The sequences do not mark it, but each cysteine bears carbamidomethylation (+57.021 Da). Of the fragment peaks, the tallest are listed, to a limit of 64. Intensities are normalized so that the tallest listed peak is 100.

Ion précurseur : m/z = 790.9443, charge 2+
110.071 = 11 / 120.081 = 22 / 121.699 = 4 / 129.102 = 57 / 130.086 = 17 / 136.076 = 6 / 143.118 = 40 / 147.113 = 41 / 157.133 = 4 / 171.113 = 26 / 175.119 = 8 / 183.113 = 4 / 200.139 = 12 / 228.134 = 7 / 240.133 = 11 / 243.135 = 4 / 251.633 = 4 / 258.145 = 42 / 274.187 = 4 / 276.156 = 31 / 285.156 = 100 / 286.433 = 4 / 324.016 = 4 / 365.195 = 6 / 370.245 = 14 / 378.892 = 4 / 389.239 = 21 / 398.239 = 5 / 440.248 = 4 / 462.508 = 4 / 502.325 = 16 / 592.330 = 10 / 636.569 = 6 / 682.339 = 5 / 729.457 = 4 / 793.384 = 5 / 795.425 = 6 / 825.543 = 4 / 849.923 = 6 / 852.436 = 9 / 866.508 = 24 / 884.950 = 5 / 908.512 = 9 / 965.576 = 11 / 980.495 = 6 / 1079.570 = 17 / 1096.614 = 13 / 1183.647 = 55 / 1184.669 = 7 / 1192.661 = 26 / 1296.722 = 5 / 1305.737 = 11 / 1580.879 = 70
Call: GLNLSMVHQVLIEK
Probability correct: 0.99
Modified residues: none
Mass error: -1.0 ppm
Explained intensity: 84%
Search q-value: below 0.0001
Protein: Carbamoyl phosphate synthase arginine-specific large chain (carB, A0A060HEI9)
Protein's organism: Nitrososphaera viennensis
Neutral mass: 1579.874 Da
Order not shown by the fragments: G1-L2
Peak labels:
285.156  b3
1580.879  parent
129.102  y1-H2O
1183.647  y10
258.145  y2-H2O
147.113  y1
143.118  a2
276.156  y2
171.113  b2
1192.661  b11
866.508  y7
389.239  y3
1079.570  b10
130.086  y1-NH3
502.325  y4
370.245  a4
1096.614  y9
200.139  internal-LN-CO
965.576  y8
1305.737  b12
110.071  imm(H)
592.330  y10^2
852.436  b8
228.134  internal-LN
980.495  b9
365.195  internal-VHQ
1296.722  y11
398.239  b4
729.457  y6
243.135  internal-IE

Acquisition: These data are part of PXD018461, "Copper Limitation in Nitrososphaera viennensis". Organism(s): Nitrososphaera viennensis EN76. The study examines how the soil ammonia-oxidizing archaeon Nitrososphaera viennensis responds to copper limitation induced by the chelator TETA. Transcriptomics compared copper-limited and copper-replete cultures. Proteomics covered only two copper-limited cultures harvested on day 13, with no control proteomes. The sample: strain: EN76; material: cells; treatment: copper limitation (TETA chelator); time: 13 days; extract: TRIzol protein extract. Proteins were proteolysed with trypsin. The instrument used was Q Exactive Plus. Charge deconvolution was applied to those fragments whose charge was readable.